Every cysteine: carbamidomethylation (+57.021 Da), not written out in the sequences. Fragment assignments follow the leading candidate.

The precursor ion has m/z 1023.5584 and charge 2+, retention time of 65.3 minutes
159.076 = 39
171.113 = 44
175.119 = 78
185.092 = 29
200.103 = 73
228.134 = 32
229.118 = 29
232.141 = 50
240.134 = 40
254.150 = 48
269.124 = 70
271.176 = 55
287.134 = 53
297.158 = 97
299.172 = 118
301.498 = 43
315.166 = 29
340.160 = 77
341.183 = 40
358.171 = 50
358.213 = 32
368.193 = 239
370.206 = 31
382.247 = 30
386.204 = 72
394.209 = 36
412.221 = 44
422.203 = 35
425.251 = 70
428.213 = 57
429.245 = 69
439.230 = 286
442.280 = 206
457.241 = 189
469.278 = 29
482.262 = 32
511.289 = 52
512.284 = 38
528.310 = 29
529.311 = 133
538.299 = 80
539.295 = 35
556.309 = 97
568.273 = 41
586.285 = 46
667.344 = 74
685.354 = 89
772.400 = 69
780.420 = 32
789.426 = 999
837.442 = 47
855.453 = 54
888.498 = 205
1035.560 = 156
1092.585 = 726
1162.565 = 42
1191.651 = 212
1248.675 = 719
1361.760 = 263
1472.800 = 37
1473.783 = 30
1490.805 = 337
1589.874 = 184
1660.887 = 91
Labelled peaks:
ion	m/z
b(2)	159.076
internal AV	171.113
y(1)	175.119
internal SP	185.092
internal GAA	200.103
internal AVG	228.134
internal VE	229.118
y(2)	232.141
b(3)-H2O	240.134
b(4)-H2O	297.158
internal AVGA	299.172
b(4)	315.166
b(5)-H2O	368.193
b(5)	386.204
y(4)-NH3	425.251
a(6)	429.245
b(6)-H2O	439.230
y(4)	442.280
b(6)	457.241
y(5)-NH3	512.284
y(5)	529.311
b(7)-H2O	538.299
b(7)	556.309
b(8)-H2O	667.344
b(8)	685.354
y(7)-NH3	772.400
b(9)-H2O	780.420
y(7)	789.426
b(10)-H2O	837.442
b(10)	855.453
y(8)	888.498
y(9)	1035.560
y(10)	1092.585
y(11)	1191.651
y(12)	1248.675
y(13)	1361.760
y(14)-H2O	1472.800
y(14)-NH3	1473.783
y(14)	1490.805
y(15)	1589.874
Call: SAVGAAVELGVGFVPYSPLGR [99%]
Chemical formula: C94H148N24O27
Precursor mass error: +3.7 ppm
Intensity explained: 85%
Bonds covered: 16 of 20
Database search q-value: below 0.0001
Observed mass: 2045.102 Da

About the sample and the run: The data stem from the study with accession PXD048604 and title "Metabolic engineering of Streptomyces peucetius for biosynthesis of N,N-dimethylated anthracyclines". The sample was obtained from Streptomyces peucetius subsp. caesius. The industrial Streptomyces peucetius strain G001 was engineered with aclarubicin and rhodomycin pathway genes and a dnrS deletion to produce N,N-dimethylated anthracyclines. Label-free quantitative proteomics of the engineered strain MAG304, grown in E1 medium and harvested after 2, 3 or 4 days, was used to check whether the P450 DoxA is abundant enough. enzyme=trypsin. Instrument used: Q Exactive HF. Fragmentation used: HCD.